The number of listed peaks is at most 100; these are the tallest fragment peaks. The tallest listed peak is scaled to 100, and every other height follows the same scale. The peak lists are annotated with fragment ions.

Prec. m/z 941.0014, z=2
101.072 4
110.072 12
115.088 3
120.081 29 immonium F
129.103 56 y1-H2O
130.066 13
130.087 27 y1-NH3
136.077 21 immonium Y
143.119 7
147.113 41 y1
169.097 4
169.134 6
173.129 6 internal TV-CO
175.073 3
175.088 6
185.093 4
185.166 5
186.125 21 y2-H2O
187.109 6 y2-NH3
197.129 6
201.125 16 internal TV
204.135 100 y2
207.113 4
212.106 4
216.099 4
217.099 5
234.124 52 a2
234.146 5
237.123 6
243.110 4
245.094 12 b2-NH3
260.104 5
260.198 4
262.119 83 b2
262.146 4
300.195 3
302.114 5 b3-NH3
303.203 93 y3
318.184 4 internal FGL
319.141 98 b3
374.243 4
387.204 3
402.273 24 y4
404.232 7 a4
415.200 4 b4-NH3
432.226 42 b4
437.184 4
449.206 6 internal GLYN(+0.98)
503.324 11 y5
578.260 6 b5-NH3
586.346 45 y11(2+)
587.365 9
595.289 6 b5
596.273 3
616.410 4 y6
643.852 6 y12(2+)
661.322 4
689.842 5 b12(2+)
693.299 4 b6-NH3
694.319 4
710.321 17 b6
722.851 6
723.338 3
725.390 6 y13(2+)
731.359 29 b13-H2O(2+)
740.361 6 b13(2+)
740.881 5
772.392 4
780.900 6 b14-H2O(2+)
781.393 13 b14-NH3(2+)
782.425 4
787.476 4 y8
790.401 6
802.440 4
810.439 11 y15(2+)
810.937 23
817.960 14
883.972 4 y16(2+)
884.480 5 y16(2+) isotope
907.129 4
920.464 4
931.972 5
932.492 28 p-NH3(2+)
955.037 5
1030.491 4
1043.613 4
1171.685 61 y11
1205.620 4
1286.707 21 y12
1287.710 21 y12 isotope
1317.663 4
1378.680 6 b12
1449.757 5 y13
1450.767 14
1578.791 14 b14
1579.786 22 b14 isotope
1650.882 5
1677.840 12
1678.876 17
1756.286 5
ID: NFGLYN(+0.98)ERVGNLTVVGK (very high)
Mods: deamidation on N6; Monoisotopic mass: 1879.9792 Da; Bonds covered: 13 of 16; Organism: Homo sapiens; Neutral mass: 1879.988 Da

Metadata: Material from Homo sapiens was analysed. Experimental condition: method: Q Exactive, LC-MS/MS. Proteins were proteolysed with trypsin. Peptide fragmentation: HCD.